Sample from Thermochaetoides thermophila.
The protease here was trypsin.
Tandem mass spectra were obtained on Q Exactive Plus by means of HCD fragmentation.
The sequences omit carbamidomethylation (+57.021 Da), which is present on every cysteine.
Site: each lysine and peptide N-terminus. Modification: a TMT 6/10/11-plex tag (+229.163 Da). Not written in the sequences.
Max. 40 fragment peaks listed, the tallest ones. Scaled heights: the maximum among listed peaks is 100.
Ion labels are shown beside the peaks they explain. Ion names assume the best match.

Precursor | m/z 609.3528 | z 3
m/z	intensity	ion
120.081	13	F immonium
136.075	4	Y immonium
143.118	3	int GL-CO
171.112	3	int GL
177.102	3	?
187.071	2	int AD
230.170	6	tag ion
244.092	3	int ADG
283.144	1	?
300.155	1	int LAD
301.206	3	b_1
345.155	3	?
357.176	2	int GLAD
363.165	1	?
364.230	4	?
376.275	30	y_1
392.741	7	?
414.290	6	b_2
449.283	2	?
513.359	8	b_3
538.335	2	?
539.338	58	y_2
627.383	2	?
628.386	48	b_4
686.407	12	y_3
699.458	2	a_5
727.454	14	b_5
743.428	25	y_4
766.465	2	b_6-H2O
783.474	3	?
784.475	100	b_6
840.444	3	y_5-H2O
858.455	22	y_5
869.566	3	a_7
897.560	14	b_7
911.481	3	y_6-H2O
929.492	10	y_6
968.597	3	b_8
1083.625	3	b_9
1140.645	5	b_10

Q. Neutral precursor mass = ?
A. 1825.037 Da, i.e. (m/z − 1.00728) × 3.

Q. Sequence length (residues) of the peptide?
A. The peptide has 13 residues.

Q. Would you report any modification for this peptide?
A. None to report.

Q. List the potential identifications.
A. {"ALVDVGLADGFYK": 0.99}

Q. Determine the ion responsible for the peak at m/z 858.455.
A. The ion y_5 gives the peak at m/z 858.455; it corresponds to the last 5 residues (DGFYK), charge 1+.

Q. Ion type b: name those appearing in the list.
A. b1, b2, b3, b4, b5, b6, b7, b8, b9 and b10.

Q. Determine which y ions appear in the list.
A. y1, y2, y3, y4, y5 and y6.

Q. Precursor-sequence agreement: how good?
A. A theoretical m/z of 609.3537 puts the error at -1.4 ppm.